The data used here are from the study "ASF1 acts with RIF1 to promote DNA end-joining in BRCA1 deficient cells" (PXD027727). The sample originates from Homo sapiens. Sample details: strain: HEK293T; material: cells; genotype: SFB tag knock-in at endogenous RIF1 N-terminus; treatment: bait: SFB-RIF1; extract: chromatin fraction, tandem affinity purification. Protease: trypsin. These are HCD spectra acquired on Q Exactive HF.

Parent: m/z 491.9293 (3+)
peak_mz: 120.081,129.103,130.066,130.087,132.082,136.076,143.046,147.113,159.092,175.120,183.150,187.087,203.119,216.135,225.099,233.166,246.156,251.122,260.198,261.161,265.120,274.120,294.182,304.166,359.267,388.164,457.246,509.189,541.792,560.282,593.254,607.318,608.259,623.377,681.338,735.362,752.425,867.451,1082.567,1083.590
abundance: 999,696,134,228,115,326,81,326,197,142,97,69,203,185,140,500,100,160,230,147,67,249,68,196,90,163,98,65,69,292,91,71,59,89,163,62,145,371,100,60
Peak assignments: 147.113 [y1] | 260.198 [y2] | 359.267 [y3] | 623.377 [y5] | 752.425 [y6] | 867.451 [y7] | 1082.567 [y9] | 541.792 [y9(2+)] | 261.161 [b2] | 304.166 [b5(2+)] | 129.103 [y1-H2O] | 130.087 [y1-NH3] | 233.166 [a2] | 216.135 [int. SK] | 265.120 [int. TY] | 509.189 [int. N[Deamidated]ETY] | 120.081 [Imm-F] | 136.076 [Imm-Y]
Candidate: LFMSKN[Deamidated]ETYVLK 0.99
Theoretical neutral mass: 1472.7585 Da | Precursor error: +5.1 ppm | Intensity explained: 63% | Protein: Telomere-associated protein RIF1 (RIF1, Q5UIP0) | Location: 240-251 | Protein's organism: Homo sapiens | Residues the ladder does not order: L1-F2, S4-K5, T8-Y9